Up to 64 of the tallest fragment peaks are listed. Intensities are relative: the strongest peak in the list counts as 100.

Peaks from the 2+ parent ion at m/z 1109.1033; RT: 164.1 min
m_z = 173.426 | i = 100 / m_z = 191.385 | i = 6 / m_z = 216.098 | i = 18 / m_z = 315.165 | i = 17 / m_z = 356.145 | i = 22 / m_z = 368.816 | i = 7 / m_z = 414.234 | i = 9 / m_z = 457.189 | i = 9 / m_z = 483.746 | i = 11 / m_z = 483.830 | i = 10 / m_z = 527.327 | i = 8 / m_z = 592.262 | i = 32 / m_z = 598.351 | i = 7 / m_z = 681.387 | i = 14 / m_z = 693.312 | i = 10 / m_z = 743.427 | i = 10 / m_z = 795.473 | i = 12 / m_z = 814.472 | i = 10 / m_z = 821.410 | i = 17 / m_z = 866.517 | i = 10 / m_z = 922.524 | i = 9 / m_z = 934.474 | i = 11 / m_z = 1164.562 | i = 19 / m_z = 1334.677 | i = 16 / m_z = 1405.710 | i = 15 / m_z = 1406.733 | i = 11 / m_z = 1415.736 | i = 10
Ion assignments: 216.098 = b2, 315.165 = b3, 356.145 = internal PEE, 414.234 = b4, 457.189 = internal TPEE, 527.327 = b5, 592.262 = y5, 598.351 = b6, 681.387 = b7-H2O, 693.312 = y6, 795.473 = b8-NH3, 821.410 = y7, 922.524 = b10-H2O, 934.474 = y8, 1164.562 = y10, 1334.677 = y12, 1405.710 = y13
First choice: TNVVLATLAGLTELKTPEEFA
Probability: 0.99
Mods: none; Monoisotopic mass: 2216.1940 Da; Precursor mass error: -0.9 ppm; Share of listed intensity explained: 57%; Bonds covered: 12 of 20; Protein: Small ribosomal subunit protein uS5 (rpsE, C0CVH0); Location: 137-157; Precursor neutral mass: 2216.192 Da; Cleavage: one end was not made by the enzyme; Order taken from the database: T1-N2, T7-L8, G10-L11, T12-E13, P17-A21

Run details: Sample details: material: cell lysate; treatment: vehicle (DMSO); time: 4 h. Proteins were proteolysed with trypsin. Tandem mass spectra were obtained on Orbitrap Fusion.